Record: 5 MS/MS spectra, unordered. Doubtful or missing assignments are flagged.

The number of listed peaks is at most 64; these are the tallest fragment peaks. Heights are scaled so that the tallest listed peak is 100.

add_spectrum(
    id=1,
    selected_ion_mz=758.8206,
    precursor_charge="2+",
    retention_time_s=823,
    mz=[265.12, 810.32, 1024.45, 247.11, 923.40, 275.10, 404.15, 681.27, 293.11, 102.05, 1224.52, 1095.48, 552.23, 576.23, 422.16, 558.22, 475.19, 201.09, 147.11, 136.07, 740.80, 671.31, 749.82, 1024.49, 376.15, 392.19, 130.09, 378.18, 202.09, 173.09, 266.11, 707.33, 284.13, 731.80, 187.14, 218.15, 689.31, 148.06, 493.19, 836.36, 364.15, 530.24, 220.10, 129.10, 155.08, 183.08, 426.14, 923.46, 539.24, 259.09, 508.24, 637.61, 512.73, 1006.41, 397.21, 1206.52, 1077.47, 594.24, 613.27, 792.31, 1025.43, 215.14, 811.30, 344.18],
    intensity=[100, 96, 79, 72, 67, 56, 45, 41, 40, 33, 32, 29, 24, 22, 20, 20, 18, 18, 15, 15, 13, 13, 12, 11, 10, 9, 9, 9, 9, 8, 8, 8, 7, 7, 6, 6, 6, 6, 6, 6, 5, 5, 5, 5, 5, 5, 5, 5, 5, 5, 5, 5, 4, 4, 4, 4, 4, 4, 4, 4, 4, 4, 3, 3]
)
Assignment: EYEATLEEC[Carbamidomethyl]C[Propionamide]AK
Conf.: probable
Close rivals: none
Peak identities: [(102.05, "a1+"), (130.09, "y1-NH3+"), (136.07, "immonium Y"), (147.11, "y1+"), (155.08, "int. AT-H2O"), (173.09, "int. AT"), (201.09, "int. EA"), (218.15, "y2+"), (265.12, "a2+"), (275.10, "b2-H2O+"), (293.11, "b2+"), (364.15, "int. YEA"), (392.19, "y3+"), (404.15, "b3-H2O+"), (422.16, "b3+"), (475.19, "b4-H2O+"), (493.19, "b4+"), (512.73, "y8++"), (539.24, "y9-H2O++"), (552.23, "y4+"), (576.23, "b5-H2O+"), (594.24, "b5+"), (681.27, "y5+"), (689.31, "b6-H2O+"), (707.33, "b6+"), (749.82, "p-H2O++"), (810.32, "y6+"), (836.36, "b7+"), (923.40, "y7+"), (1024.45, "y8+"), (1077.47, "y9-H2O+"), (1095.48, "y9+"), (1206.52, "y10-H2O+"), (1224.52, "y10+")]

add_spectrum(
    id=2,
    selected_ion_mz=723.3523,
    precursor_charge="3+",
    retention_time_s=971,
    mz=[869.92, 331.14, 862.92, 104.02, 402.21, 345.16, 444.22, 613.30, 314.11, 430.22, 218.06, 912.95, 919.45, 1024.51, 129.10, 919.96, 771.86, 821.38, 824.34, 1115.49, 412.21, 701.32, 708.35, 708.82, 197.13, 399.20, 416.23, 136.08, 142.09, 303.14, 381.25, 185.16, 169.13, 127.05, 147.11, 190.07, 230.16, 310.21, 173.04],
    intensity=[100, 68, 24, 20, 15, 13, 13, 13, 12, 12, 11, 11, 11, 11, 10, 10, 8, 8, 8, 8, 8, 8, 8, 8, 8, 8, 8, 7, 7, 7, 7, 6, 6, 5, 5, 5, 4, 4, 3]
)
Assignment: C[Carbamidomethyl]GLVPVLAENYKTE[Methyl]GESC[Carbamidomethyl]K
Conf.: outside chance
Close rivals: C[Carbamidomethyl]GLVPVLAENYKTEGE[Methyl]SC[Carbamidomethyl]K (outside chance)
Peak identities (top candidate): [(129.10, "y1-H2O+"), (136.08, "immonium Y"), (147.11, "y1+"), (169.13, "int. VP-CO"), (190.07, "a2+"), (197.13, "int. VP"), (218.06, "b2+"), (303.14, "a3+"), (310.21, "int. LVP"), (331.14, "b3+"), (381.25, "int. PVLA"), (412.21, "b4-H2O+"), (430.22, "b4+"), (613.30, "y16+++"), (771.86, "y13++"), (821.38, "y14++"), (824.34, "y7+"), (869.92, "y15++"), (919.45, "y16++"), (1115.49, "y9+")]

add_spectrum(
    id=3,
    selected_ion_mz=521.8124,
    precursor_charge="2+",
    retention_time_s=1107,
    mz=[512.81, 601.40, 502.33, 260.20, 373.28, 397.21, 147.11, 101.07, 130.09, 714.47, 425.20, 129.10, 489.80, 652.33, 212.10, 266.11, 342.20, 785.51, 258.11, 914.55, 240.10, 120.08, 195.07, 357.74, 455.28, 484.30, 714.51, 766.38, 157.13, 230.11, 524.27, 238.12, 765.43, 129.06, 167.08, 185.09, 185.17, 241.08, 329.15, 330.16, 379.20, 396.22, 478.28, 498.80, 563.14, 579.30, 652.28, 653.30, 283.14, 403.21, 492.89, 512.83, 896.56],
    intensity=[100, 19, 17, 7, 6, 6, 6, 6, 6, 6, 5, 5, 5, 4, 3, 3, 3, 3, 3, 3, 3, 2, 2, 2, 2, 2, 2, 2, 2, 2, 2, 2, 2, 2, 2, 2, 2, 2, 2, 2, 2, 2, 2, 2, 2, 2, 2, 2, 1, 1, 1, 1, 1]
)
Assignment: QT[Formyl]ALVELLK
Conf.: favoured
Close rivals: [Formyl]-QTALVELLK (outside chance)
Peak identities (top candidate): [(101.07, "a1+"), (129.10, "y1-H2O+"), (130.09, "y1-NH3+"), (147.11, "y1+"), (230.11, "a2+"), (240.10, "b2-H2O+"), (241.08, "b2-NH3+"), (258.11, "b2+"), (260.20, "y2+"), (329.15, "b3+"), (342.20, "int. LVE"), (357.74, "y6++"), (373.28, "y3+"), (425.20, "b4-NH3+"), (455.28, "int. LVEL"), (502.33, "y4+"), (512.81, "p-H2O++"), (524.27, "b5-NH3+"), (601.40, "y5+"), (652.33, "b6-H2O+"), (653.30, "b6-NH3+"), (714.47, "y6+"), (766.38, "b7-NH3+"), (785.51, "y7+"), (896.56, "y8-H2O+"), (914.55, "y8+")]

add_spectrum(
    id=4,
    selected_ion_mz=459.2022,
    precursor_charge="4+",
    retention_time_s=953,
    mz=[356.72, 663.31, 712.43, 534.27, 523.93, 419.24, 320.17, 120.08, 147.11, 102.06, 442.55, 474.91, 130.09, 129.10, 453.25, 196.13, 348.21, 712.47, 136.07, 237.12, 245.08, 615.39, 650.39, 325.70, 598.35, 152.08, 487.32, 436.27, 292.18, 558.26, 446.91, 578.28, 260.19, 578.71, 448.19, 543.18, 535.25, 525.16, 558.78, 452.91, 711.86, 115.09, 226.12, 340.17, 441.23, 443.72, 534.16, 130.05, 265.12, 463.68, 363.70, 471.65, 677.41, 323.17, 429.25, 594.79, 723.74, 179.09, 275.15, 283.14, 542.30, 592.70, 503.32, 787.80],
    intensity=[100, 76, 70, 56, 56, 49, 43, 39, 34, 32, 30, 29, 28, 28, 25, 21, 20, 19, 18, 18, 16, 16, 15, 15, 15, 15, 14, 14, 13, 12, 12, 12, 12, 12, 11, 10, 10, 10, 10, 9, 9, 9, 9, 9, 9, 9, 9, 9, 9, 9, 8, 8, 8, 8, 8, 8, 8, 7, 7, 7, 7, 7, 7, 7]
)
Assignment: DDPHAC[Carbamidomethyl]YSTVFDKLK with a calcium ion in place of two protons (+37.947 Da) (unlocalised)
Conf.: uncertain
Close rivals: none
Peak identities: [(120.08, "immonium F"), (129.10, "y1-H2O+"), (130.09, "y1-NH3+"), (136.07, "immonium Y"), (147.11, "y1+"), (260.19, "y2+"), (325.70, "y5++"), (503.32, "y4+"), (534.16, "b9-H2O++"), (543.18, "b9++"), (592.70, "b10++"), (650.39, "y5+"), (723.74, "b12++"), (787.80, "b13++")]

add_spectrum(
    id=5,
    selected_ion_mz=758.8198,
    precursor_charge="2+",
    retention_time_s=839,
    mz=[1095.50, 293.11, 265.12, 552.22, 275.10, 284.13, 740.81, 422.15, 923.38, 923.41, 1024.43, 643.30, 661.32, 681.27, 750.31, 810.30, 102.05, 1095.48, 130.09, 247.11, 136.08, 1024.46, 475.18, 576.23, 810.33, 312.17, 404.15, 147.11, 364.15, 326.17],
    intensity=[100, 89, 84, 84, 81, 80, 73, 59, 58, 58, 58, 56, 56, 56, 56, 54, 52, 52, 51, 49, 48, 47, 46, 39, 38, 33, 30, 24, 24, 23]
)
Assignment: EYEATLEEC[Propionamide]C[Carbamidomethyl]AK
Conf.: favoured
Close rivals: none
Peak identities: [(102.05, "a1+"), (130.09, "y1-NH3+"), (136.08, "immonium Y"), (147.11, "y1+"), (265.12, "a2+"), (275.10, "b2-H2O+"), (293.11, "b2+"), (364.15, "int. YEA"), (404.15, "b3-H2O+"), (422.15, "b3+"), (475.18, "b4-H2O+"), (552.22, "y4+"), (576.23, "b5-H2O+"), (681.27, "y5+"), (750.31, "p-NH3++"), (810.30, "y6+"), (923.41, "y7+"), (1024.46, "y8+"), (1095.48, "y9+")]

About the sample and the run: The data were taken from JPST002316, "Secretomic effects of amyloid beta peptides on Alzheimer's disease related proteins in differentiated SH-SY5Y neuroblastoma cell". Taxon: Homo sapiens. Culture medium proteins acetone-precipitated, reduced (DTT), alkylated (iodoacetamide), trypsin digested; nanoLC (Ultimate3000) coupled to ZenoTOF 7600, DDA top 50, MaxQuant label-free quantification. Cleaved with trypsin. For these spectra the fragmentation method was HCD.